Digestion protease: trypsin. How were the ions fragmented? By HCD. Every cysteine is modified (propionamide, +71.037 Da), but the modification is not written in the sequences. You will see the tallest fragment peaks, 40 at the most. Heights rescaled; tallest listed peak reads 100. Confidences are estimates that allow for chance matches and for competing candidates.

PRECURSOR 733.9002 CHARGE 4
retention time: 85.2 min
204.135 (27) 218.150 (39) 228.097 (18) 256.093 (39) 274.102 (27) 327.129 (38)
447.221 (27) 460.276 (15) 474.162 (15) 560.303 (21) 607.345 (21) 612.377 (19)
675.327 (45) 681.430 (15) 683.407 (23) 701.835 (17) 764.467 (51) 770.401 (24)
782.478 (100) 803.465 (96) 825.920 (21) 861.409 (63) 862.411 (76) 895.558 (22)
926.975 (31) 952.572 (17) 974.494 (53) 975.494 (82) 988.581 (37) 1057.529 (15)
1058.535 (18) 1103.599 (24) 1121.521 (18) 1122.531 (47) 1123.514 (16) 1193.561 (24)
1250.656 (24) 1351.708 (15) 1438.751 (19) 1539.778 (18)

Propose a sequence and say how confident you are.
* VAVKPVSTIGQGQQTSTFDGKPVFLEAK: 99%

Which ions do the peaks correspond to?
y2 at 218.15, y4 at 460.28, y5 at 607.35, b7 at 681.43, b8-H2O at 764.47, y14++ at 770.40, b8 at 782.48, y7 at 803.47, y15-NH3++ at 825.92, b9 at 895.56, y17++ at 926.98, b10 at 952.57, y9 at 988.58, y10 at 1103.60, y11 at 1250.66, y12 at 1351.71, y13 at 1438.75, y14 at 1539.78
Likely interfering peptide: DGTAM(ox)LWDLNEGK (2+), giving y2 at 204.14, b3 at 274.10, y4 at 447.22, y5 at 560.30, y6 at 675.33, y7 at 861.41, y8 at 974.49, y9 at 1121.52